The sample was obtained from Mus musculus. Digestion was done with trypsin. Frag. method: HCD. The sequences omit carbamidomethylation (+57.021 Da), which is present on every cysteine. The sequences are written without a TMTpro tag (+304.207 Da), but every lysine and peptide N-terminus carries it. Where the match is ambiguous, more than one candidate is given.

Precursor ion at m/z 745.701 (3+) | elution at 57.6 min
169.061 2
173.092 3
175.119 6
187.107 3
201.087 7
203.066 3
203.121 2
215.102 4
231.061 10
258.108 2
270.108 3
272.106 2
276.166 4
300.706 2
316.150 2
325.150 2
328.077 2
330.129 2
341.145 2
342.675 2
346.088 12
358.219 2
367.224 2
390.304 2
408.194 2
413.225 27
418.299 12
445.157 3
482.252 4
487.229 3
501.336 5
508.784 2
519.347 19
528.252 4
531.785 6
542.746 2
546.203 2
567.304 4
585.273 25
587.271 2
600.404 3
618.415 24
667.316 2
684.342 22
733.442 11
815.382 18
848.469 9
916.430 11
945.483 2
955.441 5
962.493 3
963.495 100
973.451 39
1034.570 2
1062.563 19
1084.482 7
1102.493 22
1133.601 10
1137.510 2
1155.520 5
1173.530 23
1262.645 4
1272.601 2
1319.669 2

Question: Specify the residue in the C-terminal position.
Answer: Arginine (R).

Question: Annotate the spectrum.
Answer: 175.119 [y1 +R], 276.166 [y2 +T], 413.225 [y3 +H], 528.252 [y4 +D], 585.273 [y5 +G], 684.342 [y6 +V], 342.675 [y6^2+], 815.382 [y7 +M], 408.194 [y7^2+], 916.430 [y8 +T], 973.451 [y9 +G], 487.229 [y9^2+], 1102.493 [y10 +E], 1173.530 [y11 +A], 587.271 [y11^2+], 1272.601 [y12 +V], 418.299 [b1 +L], 519.347 [b2 +T], 618.415 [b3 +V], 733.442 [b4 +D], 848.469 [b5 +D], 963.495 [b6 +D], 1062.563 [b7 +V], 1133.601 [b8 +A], 1262.645 [b9 +E], 1319.669 [b10 +G], 667.316 [y6-NH3], 955.441 [y9-H2O], 1084.482 [y10-H2O], 542.746 [y10-H2O^2+], 1155.520 [y11-H2O], 501.336 [b2-H2O], 600.404 [b3-H2O], 945.483 [b6-H2O], 390.304 [a1], 1034.570 [a7], 173.092 [int AE-CO], 187.107 [int VD-CO], 201.087 [int AE], 203.066 [int DD-CO], 215.102 [int VD], 231.061 [int DD], 258.108 [int AEG], 316.150 [int TVD], 330.129 [int VDD], 346.088 [int DDD], 445.157 [int VDDD]

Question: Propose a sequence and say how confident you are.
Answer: LTVDDDVAEGTMVGDHTR 99%

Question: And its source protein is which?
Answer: Neurexin-3 (Nrxn3, Q6P9K9), residues 790 to 807 (not unique: other genes encoding it, 1).